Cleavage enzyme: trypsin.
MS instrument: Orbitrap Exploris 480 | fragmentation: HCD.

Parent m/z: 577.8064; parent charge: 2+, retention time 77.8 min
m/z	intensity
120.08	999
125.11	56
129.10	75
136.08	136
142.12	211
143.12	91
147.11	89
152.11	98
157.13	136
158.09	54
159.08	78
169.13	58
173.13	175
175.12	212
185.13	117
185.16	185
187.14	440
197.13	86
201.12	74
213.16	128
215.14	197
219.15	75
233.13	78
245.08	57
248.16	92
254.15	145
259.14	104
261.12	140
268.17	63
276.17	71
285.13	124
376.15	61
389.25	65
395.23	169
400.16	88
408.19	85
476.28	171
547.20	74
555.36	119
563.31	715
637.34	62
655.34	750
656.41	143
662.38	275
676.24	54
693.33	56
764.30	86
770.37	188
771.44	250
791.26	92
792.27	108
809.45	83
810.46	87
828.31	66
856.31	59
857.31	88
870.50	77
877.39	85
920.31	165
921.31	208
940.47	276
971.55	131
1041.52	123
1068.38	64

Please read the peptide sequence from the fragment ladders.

From precursor m/z 577.8064 and charge 2+, the neutral mass comes to 1153.598 Da.

Beginning at water plus a proton (19.018), read the y ions from the C-terminus:
y1 147.11: +128.09 = K
y2 248.16: +101.05 = T
y3 395.23: +147.07 = F
y5 655.34: +260.11 = a gap that may be L/I + M(+15.99), or P + Y (this step gives no order)
y6 770.37: +115.03 = D
y8 940.47: +170.10 = a gap that may be A + V, or G + L/I (this step gives no order)
y9 1041.52: +101.05 = T
How far from the last y ion to MH+? 113.09 = L/I

Together the steps give LT<170.10>D<260.11>FTK, with each open stretch written as its mass. Leu and Ile weigh the same, so both are written L.

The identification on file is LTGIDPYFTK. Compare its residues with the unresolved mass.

GI weighs 170.106, for the gap of 170.10.
PY weighs 260.116, for the gap of 260.11.
Whole peptide: calculated 1153.602 Da, measured 1153.598.

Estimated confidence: 0.99
Ion assignments: immonium F at 120.08; y1-H2O at 129.10; immonium Y at 136.08; y1 at 147.11; a2 at 187.14; b2-H2O at 197.13; b2 at 215.14; y2 at 248.16; b3-H2O at 254.15; internal DPY at 376.15; y3 at 395.23; internal PYF at 408.19; y5-H2O at 637.34; y5 at 655.34; y6 at 770.37; y8 at 940.47; y9 at 1041.52
Probable co-eluting peptide: HFDM(+15.99)EDEFVSSITR [z=3] - y1 at 175.12; y2 at 276.17; b2 at 285.13; y3 at 389.25; b3 at 400.16; y4 at 476.28; b4 at 547.20; y5 at 563.31; y6 at 662.38; b5 at 676.24; b6 at 791.26; y7 at 809.45; b7 at 920.31